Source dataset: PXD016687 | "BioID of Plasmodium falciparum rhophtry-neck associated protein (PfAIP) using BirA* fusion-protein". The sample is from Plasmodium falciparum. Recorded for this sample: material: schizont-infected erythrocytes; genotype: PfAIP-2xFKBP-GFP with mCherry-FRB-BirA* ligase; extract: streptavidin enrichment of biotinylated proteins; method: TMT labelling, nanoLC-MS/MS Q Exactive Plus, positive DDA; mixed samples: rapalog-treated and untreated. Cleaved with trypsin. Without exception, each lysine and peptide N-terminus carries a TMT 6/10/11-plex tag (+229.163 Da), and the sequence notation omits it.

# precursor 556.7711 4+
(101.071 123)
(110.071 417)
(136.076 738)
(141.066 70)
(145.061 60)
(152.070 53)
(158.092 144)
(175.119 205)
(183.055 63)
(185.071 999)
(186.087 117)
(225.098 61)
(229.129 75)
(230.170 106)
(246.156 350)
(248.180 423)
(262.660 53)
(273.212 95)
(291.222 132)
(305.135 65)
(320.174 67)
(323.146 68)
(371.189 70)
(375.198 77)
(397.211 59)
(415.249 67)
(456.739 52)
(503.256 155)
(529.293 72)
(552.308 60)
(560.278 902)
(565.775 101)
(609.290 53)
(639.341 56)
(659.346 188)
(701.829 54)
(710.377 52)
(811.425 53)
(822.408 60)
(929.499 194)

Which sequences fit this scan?
1. NAHSATTW(diox)SGQYVGGAEAR, 90%

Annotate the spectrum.
101.071,imm. Q
110.071,imm. H
136.076,imm. Y
145.061,internal SG
158.092,y1-NH3
175.119,y1
186.087,internal GQ
225.098,internal HS
229.129,y2-NH3
230.170,tag ion
246.156,y2
320.174,b4²⁺
375.198,y3
397.211,b6-H2O²⁺
415.249,b2
456.739,b7²⁺
503.256,y5
552.308,b3
560.278,y6
565.775,b8²⁺
609.290,b9²⁺
639.341,b4
659.346,y7
701.829,b11²⁺
710.377,b5
811.425,b6
822.408,y8

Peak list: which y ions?
y1, y2, y3, y5, y6, y7 and y8.

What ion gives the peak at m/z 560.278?
Ion y6 is the peak at m/z 560.278: the last 6 residues (GGAEAR), charge 1+.

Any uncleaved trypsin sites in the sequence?
Missed sites: 0.